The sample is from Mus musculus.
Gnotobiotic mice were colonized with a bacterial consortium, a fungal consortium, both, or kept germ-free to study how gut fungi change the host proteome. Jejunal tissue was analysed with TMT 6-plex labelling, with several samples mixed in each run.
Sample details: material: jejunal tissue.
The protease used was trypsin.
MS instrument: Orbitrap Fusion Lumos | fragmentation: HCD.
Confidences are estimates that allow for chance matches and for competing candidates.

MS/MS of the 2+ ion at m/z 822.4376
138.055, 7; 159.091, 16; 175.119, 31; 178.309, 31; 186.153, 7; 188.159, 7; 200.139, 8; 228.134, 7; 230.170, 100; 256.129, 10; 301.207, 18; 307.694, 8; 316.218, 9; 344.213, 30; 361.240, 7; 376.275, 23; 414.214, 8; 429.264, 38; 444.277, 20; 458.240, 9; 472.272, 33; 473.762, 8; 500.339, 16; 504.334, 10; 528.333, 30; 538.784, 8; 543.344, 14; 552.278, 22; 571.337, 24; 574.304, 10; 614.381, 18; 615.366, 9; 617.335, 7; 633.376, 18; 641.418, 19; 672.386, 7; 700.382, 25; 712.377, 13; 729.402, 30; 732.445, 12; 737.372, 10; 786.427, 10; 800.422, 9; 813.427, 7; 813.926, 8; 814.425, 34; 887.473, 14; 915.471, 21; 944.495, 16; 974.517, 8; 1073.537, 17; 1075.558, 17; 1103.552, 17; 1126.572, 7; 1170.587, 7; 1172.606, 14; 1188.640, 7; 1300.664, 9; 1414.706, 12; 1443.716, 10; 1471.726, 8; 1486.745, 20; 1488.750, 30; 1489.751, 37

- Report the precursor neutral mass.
  Multiplying (m/z − 1.00728) by 2 gives a neutral mass of 1642.861 Da.

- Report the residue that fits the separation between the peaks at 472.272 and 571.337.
  A difference of 99.065 is observed; it matches valine (V), residue mass 99.068.

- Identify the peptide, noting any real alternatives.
  (+229.16)-NQVENTPGTWLR
Chance of being right: 99%

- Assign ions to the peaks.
    175.119 y1
  729.402 y6
  944.495 y8
  1073.537 y9
  1172.606 y10
  1300.664 y11
  344.213 b1
  472.272 b2
  571.337 b3
  700.382 b4
  814.425 b5
  915.471 b6
  1170.587 b9
  712.377 y6-NH3
  316.218 a1
  444.277 a2
  543.344 a3
  672.386 a4
  786.427 a5
  887.473 a6
  813.427 parent-H2O^2
  813.926 parent-NH3^2
  256.129 int(TPG)
  458.240 int(GTWL)
  159.091 immonium W
  230.170 cleaved tag

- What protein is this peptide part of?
  2-acylglycerol O-acyltransferase 2 (Mogat2, Q80W94), residues 233 to 244.